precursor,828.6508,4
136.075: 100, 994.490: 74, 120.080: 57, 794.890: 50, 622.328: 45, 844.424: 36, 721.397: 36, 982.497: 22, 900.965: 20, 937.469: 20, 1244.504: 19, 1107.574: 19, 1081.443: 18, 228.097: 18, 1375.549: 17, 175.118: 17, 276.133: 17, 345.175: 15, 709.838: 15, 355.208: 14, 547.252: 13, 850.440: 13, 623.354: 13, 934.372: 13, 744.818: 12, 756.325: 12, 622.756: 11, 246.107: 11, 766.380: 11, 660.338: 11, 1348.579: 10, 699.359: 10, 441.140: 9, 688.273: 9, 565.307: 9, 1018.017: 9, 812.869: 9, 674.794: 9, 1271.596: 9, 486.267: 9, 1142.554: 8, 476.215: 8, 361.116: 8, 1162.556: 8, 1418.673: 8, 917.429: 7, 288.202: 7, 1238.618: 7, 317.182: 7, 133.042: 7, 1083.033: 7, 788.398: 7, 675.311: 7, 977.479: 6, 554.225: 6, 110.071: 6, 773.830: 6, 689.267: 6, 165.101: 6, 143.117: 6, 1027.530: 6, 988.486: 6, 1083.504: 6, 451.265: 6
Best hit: SSAVMALQEAC[+57.0215]EAYLVGLFEDTNLC[+57.0215]AIHAK
Confidence: high, 90%
Competing matches: none close
PTMs: carbamidomethylation on C11 and carbamidomethylation on C25
Share of listed intensity explained: 52%
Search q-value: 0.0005
Interpreted peaks:
imm H: 110.071
imm F: 120.080
imm C(cam): 133.042
imm Y: 136.075
b3-H2O: 228.097
b3: 246.107
a4: 317.182
b4: 345.175
y3: 355.208
EAC[+57.0215] internal: 361.116
y4-NH3: 451.265
b5: 476.215
b6: 547.252
b7: 660.338
y6: 699.359
y12²⁺: 709.838
y13²⁺: 766.380
b8: 788.398
y14²⁺: 794.890
y15²⁺: 844.424
y16²⁺: 900.965
b9: 917.429
y17²⁺: 982.497
y18²⁺: 1018.017
y9: 1027.530
y10: 1142.554
y20²⁺: 1162.556
y11: 1271.596
b13: 1348.579
y12: 1418.673

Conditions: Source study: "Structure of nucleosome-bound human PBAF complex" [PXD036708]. Species: Homo sapiens. Experimental condition: strain: Expi293F; material: purified recombinant PBAF complex bound to acetylated nucleosome; treatment: DSS cross-linking with ADP-BeF3. Protease: trypsin. Spectra from Q Exactive, fragmentation method HCD.